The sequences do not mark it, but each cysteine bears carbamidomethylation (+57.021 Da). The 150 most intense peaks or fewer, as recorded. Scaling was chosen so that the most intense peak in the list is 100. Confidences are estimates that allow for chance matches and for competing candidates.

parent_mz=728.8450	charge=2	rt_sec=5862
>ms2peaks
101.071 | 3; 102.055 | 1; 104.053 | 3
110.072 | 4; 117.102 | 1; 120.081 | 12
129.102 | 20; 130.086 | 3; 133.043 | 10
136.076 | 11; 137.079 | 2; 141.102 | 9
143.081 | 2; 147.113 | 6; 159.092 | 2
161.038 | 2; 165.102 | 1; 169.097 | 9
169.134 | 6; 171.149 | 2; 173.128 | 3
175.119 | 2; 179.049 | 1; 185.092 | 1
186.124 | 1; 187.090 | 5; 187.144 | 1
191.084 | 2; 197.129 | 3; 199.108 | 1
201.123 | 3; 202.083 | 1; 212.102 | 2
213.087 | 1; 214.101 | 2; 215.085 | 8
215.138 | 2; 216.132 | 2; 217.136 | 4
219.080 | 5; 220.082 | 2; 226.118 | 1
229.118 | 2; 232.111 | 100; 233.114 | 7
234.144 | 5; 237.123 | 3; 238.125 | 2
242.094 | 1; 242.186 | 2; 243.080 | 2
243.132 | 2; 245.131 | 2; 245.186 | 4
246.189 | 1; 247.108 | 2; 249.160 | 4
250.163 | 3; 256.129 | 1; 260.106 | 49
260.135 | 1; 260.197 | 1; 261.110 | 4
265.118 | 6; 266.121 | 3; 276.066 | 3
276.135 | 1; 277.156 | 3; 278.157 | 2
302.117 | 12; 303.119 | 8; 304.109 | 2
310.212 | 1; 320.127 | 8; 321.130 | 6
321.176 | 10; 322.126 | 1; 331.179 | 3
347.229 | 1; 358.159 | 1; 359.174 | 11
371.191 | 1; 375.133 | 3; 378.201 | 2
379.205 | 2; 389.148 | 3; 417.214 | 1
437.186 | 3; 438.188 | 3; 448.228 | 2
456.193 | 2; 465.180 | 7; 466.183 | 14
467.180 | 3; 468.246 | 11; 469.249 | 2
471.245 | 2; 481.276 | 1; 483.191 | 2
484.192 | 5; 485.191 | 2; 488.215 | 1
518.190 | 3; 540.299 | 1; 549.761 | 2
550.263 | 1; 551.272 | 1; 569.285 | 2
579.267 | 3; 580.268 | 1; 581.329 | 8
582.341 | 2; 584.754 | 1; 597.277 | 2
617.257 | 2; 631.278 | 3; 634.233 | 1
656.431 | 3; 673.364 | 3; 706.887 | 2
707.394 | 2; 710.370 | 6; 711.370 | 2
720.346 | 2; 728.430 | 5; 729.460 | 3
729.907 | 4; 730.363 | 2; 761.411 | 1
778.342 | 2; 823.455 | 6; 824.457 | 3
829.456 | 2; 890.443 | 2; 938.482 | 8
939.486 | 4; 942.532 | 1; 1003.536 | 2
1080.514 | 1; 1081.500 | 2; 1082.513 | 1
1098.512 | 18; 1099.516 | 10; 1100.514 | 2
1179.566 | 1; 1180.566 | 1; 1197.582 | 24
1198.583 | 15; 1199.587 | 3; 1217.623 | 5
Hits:
  CVVCDIELFSSK, firm
PTMs: only the fixed ones; Molecular formula: C62H101N15O21S2; Calculated mass: 1455.6738 Da; Precursor error: +1.1 ppm; Intensity explained: 57%; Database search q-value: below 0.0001; Source protein: Peptide-methionine (R)-S-oxide reductase (NEMVEDRAFT_v1g90236, A7RQQ7); Protein positions: 42-53; Residues the ladder does not order: C1-V2
Labelled peaks:
102.055 → imm(E)
120.081 → imm(F)
129.102 → y1-H2O
130.086 → y1-NH3
133.043 → a1
147.113 → y1
201.123 → int(DI-CO)
215.138 → int(IE-CO)
216.132 → y2-H2O
229.118 → int(DI)
232.111 → a2
233.114 → a2 M+1
234.144 → y2
242.094 → b2-H2O
243.132 → int(IE)
260.106 → b2
261.110 → b2 M+1
276.066 → int(CD)
321.176 → y3
331.179 → a3
358.159 → int(DIE)
359.174 → b3
375.133 → int(VCD)
389.148 → int(CDI)
468.246 → y4
469.249 → y4 M+1
471.245 → int(DIEL)
488.215 → int(VCDI)
518.190 → int(CDIE)
549.761 → y9^2
550.263 → y9^2 M+1
581.329 → y5
634.233 → b5
710.370 → y6
711.370 → y6 M+1
823.455 → y7
824.457 → y7 M+1
938.482 → y8
939.486 → y8 M+1
1098.512 → y9
1099.516 → y9 M+1
1100.514 → y9 M+2
1179.566 → y10-H2O
1180.566 → y10-H2O M+1
1197.582 → y10
1198.583 → y10 M+1
1199.587 → y10 M+2

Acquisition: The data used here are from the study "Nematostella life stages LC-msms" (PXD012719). Source organism: Nematostella vectensis. Protease: trypsin. The instrument in this experiment was Q Exactive; ions were fragmented by HCD.